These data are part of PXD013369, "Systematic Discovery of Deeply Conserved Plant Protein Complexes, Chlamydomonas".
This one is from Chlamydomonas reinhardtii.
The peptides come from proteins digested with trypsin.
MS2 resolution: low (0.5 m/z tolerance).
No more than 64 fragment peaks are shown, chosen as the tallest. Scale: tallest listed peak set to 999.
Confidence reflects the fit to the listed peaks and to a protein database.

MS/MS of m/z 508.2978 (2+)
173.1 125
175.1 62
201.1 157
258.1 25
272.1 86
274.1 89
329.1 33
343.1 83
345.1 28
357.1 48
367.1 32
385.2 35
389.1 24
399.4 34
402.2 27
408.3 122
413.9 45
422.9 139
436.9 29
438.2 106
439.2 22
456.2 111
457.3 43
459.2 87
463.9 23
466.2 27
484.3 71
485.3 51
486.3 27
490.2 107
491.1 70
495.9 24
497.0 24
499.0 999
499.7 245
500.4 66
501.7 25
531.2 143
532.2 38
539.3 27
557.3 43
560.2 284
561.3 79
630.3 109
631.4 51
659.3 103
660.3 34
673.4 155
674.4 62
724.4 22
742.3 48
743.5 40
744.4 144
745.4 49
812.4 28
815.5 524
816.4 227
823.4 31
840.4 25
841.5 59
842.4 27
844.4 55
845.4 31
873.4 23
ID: TVAALTNAVR (99%)
Modifications: none | Theoretical neutral mass: 1014.5822 Da | Explained intensity: 67% | Cleavages seen: 8 of 9 | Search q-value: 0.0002 | Species: Chlamydomonas reinhardtii
Marked peaks: {"173.1": "a_2", "175.1": "y_1", "201.1": "b_2", "272.1": "b_3", "274.1": "y_2", "343.1": "b_4", "345.1": "y_3", "408.3": "y_8++", "438.2": "b_5-H2O", "439.2": "b_5-H2O isotope", "456.2": "b_5", "457.3": "b_5 isotope", "459.2": "y_4", "499.0": "parent-H2O++", "539.3": "b_6-H2O", "557.3": "b_6", "560.2": "y_5", "561.3": "y_5 isotope", "673.4": "y_6", "674.4": "y_6 isotope", "724.4": "b_8-H2O", "742.3": "b_8", "744.4": "y_7", "745.4": "y_7 isotope", "815.5": "y_8", "816.4": "y_8 isotope", "823.4": "b_9-H2O", "841.5": "b_9", "842.4": "b_9 isotope"}